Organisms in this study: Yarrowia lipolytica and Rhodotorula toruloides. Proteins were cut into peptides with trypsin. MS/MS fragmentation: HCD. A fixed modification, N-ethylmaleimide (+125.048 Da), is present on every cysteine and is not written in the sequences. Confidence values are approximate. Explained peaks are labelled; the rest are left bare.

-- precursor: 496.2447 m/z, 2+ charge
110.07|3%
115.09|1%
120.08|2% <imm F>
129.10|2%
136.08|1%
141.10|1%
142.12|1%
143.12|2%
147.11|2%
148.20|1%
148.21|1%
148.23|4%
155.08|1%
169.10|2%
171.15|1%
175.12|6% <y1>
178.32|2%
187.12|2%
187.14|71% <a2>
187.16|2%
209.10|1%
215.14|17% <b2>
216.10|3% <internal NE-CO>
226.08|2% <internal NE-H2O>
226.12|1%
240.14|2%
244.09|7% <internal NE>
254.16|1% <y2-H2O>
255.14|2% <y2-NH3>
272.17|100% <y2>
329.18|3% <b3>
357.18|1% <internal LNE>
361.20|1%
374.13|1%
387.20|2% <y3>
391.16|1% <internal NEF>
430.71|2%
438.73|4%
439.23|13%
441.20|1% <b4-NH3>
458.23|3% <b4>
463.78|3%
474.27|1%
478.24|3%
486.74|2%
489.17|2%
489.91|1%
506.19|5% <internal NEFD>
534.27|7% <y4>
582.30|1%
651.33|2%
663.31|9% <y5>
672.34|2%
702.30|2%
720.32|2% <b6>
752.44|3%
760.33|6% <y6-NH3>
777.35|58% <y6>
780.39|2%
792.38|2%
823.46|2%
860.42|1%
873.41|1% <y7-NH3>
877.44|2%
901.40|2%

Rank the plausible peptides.
TLNEFDPR
Reliability: 99%
Other possibilities: n/a